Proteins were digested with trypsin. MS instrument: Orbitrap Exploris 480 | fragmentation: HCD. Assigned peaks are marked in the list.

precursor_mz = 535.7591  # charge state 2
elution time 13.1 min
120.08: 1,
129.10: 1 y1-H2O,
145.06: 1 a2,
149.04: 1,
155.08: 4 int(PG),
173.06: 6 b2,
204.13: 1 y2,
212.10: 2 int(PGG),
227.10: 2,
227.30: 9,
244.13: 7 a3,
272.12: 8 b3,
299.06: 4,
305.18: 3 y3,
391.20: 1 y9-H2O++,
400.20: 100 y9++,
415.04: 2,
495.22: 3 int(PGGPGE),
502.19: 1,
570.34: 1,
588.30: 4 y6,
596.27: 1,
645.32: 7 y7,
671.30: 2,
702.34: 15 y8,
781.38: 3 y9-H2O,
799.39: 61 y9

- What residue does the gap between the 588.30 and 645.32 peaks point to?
  The spacing comes out at 57.02. That corresponds to glycine (G), residue mass 57.02.

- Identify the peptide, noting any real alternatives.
  DGVPGGPGETGK
Probability correct: 0.99

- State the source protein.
  Collagen alpha-3(VI) chain (COL6A3, P12111), residues 2185 to 2196.